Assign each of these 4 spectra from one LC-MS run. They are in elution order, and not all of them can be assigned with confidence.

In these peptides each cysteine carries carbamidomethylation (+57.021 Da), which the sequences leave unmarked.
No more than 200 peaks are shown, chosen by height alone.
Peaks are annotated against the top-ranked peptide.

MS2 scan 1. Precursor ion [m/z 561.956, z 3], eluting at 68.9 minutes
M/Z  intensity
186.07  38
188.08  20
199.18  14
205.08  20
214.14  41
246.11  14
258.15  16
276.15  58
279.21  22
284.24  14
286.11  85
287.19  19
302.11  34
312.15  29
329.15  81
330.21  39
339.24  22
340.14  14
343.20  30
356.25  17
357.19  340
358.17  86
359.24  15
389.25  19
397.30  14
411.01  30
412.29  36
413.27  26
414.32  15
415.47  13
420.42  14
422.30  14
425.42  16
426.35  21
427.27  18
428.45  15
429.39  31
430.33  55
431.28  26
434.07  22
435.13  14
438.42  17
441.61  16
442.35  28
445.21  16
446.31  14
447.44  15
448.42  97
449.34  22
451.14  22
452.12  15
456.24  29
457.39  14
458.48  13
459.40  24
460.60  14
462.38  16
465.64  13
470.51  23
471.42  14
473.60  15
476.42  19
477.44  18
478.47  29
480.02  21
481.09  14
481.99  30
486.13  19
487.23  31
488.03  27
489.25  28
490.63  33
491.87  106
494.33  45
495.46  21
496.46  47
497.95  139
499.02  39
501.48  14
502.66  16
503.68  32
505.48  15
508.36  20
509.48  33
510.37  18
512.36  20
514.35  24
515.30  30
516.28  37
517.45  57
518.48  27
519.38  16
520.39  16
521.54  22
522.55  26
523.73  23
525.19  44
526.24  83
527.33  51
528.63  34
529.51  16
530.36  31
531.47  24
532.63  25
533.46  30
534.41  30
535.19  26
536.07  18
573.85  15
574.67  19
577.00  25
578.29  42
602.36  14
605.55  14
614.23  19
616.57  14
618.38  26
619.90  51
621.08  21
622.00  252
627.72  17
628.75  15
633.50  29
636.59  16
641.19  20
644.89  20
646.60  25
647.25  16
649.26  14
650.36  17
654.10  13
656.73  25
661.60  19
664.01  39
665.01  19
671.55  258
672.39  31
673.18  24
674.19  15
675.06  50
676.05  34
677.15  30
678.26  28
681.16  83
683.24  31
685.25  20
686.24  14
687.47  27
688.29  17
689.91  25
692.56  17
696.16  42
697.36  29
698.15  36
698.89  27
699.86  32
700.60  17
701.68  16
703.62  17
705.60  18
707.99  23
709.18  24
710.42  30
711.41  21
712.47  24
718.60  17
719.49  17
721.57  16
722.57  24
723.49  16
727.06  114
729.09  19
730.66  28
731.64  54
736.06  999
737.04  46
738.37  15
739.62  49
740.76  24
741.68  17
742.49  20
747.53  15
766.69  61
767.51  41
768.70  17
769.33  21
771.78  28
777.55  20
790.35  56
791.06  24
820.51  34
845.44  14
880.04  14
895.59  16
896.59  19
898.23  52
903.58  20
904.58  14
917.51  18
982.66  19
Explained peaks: -
Sequence: unassigned

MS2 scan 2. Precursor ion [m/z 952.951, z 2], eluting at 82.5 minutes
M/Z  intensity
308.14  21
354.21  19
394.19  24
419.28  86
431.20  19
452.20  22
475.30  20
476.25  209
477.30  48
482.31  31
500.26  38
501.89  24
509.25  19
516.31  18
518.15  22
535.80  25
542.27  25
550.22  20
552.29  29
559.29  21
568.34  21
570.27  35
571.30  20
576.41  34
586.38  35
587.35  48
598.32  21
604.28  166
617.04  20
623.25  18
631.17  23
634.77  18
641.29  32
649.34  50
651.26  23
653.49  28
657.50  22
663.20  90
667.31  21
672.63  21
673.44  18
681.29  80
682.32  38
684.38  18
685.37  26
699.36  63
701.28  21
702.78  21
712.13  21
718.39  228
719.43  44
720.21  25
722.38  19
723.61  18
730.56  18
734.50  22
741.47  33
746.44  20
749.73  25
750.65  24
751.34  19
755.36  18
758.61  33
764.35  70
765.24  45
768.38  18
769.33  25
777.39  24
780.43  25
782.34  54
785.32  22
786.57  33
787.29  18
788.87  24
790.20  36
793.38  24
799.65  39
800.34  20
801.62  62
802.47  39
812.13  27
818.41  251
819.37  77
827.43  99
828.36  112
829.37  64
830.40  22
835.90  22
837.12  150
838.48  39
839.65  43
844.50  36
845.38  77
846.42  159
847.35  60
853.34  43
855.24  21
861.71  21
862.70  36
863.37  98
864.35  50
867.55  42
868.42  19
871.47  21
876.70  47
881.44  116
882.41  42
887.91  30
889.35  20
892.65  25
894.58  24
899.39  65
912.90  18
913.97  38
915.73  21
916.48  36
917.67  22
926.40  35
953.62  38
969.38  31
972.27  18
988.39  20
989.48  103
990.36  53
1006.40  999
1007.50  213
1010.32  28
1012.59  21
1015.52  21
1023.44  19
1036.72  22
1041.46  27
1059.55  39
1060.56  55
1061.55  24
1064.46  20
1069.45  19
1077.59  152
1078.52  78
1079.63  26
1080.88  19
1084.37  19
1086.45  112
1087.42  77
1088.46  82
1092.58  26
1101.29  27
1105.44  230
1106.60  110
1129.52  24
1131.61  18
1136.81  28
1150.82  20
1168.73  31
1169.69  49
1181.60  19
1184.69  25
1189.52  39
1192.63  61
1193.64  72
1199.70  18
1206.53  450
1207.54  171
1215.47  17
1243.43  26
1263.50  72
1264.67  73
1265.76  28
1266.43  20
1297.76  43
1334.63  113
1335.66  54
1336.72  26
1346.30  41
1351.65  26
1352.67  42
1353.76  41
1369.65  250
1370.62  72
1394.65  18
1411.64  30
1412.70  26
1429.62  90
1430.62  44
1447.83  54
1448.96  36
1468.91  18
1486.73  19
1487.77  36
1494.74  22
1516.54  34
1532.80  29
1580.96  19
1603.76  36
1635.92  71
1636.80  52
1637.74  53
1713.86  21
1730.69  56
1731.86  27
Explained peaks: 818.41 is y7, 1077.59 is y9, 1192.63 is y10, 1334.63 is y12, 1447.83 is y13, 570.27 is b5, 641.29 is b6, 827.43 is b8, 1086.45 is b10, 1059.55 is y9-H2O, 1060.56 is y9-NH3, 308.14 is b3-H2O, 552.29 is b5-H2O, 542.27 is a5, 819.37 is y7 isotope, 1061.55 is y9-NH3 isotope, 1078.52 is y9 isotope, 1087.42 is b10 isotope, 1448.96 is y13 isotope
Sequence: HMGMIAADQMPGLQFTR as its M+1 isotope
Estimated probability: 90%

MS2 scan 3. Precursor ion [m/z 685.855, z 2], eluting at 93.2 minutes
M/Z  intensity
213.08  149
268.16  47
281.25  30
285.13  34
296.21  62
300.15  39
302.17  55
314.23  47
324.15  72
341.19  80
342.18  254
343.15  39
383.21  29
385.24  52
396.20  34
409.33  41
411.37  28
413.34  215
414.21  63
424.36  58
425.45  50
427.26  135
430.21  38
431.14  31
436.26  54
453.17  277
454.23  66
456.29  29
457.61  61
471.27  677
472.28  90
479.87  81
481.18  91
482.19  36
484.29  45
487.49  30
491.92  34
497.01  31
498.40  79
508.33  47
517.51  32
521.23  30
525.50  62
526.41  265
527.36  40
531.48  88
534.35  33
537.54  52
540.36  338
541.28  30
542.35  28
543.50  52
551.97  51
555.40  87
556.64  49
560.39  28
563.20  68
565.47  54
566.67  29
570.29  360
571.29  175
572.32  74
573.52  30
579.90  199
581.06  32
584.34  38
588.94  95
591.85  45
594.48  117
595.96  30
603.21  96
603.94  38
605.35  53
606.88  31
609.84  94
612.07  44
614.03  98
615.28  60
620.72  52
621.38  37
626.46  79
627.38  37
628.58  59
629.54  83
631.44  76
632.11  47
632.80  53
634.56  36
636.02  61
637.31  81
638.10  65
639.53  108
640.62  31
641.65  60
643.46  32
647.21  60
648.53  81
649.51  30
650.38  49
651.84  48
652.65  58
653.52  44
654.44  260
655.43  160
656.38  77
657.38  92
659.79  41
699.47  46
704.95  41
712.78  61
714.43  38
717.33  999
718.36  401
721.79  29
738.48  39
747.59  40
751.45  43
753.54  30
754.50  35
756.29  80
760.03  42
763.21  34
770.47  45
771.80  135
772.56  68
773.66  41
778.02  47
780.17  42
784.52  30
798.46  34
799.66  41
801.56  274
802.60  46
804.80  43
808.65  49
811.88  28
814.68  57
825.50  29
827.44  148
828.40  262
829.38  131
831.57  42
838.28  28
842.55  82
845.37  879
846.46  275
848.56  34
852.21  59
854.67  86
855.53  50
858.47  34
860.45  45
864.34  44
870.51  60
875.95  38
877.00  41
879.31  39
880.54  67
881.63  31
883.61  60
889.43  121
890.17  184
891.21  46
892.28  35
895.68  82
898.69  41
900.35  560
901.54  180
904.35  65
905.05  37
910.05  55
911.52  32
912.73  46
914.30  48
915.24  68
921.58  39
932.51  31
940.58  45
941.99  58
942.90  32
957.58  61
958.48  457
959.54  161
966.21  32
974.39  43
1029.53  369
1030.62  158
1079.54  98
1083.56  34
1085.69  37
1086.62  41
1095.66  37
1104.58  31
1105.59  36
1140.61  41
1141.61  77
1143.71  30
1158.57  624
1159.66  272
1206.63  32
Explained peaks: 213.08 is y2, 471.27 is y4, 570.29 is y5, 717.33 is y6, 845.37 is y7, 958.48 is y8, 479.87 is y8++, 1029.53 is y9, 1158.57 is y10, 579.90 is y10++, 629.54 is y11++, 413.34 is b4, 526.41 is b5, 654.44 is b6, 801.56 is b7, 648.53 is b11++, 453.17 is y4-H2O, 827.44 is y7-H2O, 828.40 is y7-NH3, 508.33 is b5-H2O, 637.31 is b6-NH3, 314.23 is a3, 385.24 is a4, 498.40 is a5, 342.18 is y3 or b3, 414.21 is b4 isotope, 472.28 is y4 isotope, 527.36 is b5 isotope, 571.29 is y5 isotope, 718.36 is y6 isotope, 802.60 is b7 isotope, 829.38 is y7-NH3 isotope, 846.46 is y7 isotope, 959.54 is y8 isotope, 1030.62 is y9 isotope, 1159.66 is y10 isotope
Sequence: LVEALQFVEEHG
Estimated probability: 99%

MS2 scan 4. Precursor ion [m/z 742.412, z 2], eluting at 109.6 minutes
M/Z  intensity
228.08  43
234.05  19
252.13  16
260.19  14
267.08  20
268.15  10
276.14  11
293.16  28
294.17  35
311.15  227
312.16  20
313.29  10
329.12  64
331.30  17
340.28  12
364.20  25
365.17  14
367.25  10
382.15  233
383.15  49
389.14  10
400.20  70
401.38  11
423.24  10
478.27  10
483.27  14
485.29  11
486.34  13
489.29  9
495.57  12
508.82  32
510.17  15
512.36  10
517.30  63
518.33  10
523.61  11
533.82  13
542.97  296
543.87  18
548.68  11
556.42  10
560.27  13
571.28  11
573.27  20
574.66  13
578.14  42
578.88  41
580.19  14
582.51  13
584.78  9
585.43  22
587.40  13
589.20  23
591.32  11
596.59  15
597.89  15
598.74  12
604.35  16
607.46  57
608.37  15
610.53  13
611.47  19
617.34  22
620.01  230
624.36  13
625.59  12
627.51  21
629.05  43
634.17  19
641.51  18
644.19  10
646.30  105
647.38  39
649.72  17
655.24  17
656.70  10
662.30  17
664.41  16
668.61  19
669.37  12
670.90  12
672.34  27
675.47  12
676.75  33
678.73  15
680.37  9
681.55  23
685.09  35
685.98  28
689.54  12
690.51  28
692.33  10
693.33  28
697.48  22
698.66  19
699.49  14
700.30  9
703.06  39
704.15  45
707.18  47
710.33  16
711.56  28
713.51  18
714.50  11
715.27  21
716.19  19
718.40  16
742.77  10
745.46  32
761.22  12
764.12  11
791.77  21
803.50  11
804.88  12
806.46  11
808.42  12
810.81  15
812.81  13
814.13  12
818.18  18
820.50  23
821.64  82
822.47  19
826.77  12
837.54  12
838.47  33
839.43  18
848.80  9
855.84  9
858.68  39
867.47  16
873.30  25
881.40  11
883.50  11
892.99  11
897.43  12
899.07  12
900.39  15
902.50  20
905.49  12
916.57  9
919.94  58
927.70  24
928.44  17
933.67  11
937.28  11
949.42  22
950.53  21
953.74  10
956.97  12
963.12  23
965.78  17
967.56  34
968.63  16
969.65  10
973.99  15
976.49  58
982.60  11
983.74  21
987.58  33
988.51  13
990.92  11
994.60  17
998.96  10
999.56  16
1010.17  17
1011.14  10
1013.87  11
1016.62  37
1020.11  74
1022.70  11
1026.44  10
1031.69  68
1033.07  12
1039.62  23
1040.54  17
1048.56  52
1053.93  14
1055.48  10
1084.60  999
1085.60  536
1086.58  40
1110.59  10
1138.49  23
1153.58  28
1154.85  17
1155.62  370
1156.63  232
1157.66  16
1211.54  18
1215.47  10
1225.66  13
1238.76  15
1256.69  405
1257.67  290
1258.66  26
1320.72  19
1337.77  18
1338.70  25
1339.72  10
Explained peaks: 517.30 is y4, 646.30 is y5, 745.46 is y6, 987.58 is y8, 1084.60 is y9, 542.97 is y9++, 1155.62 is y10, 1256.69 is y11, 228.08 is b2, 329.12 is b3, 400.20 is b4, 838.47 is b8, 967.56 is b9, 1153.58 is b10, 620.01 is y11-H2O++, 311.15 is b3-H2O, 382.15 is b4-H2O, 820.50 is b8-H2O, 949.42 is b9-H2O, 401.38 is b4 isotope, 518.33 is y4 isotope, 647.38 is y5 isotope, 839.43 is b8 isotope, 968.63 is b9 isotope, 988.51 is y8 isotope, 1085.60 is y9 isotope, 1156.63 is y10 isotope, 1257.67 is y11 isotope
Sequence: NLTAPELVQ[+0.9840]WALK
Estimated probability: 99%

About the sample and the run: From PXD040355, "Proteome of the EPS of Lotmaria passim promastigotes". The protein sample was treated with trypsin for digestion. Instrument = LTQ Orbitrap Velos; fragmentation = CID. Fragment tolerance: 0.5 m/z.